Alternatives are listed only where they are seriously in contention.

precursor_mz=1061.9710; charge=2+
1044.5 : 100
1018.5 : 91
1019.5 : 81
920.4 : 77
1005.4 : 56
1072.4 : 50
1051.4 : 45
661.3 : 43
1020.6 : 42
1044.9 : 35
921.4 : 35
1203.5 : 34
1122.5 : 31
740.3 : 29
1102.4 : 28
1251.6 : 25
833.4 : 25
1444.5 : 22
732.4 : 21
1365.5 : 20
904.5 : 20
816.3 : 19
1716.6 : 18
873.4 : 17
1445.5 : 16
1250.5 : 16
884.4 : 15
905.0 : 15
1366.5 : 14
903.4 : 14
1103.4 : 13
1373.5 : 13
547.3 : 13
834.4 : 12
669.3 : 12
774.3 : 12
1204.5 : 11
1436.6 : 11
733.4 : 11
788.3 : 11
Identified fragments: 547.3 -> y5+, 661.3 -> y6+ +N, 732.4 -> y7+ +A, 833.4 -> y8+ +T, 920.4 -> y9+ +S, 1051.4 -> y10+ +M, 1122.5 -> y11+ +A, 1250.5 -> y12+ +Q, 1365.5 -> y13+ +D, 1436.6 -> y14+ +A, 1005.4 -> y20++, 873.4 -> b9+, 1072.4 -> b11+ +QA, 1203.5 -> b12+ +M, 816.3 -> y8-NH3+, 669.3 -> b7-H2O+, 740.3 -> b8-H2O+, 1373.5 -> b14-H2O+, 1444.5 -> b15-H2O+, 903.4 -> y9-NH3+ or y18-H2O++, 733.4 -> y7+ M+1, 834.4 -> y8+ M+1, 921.4 -> y9+ M+1, 1204.5 -> b12+ M+1, 1366.5 -> y13+ M+1, 1445.5 -> b15-H2O+ M+1
Assignment: [Carbamyl]-ANAAQSTADQAMSTANSANQK (leaning, 65%); alternatively anything else (doubtful, 35%)

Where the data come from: The sample comes from Acidithiobacillus caldus. Protease used: trypsin. MS/MS acquired on LTQ Orbitrap Elite. The fragment scans are low resolution (about ±0.5 m/z).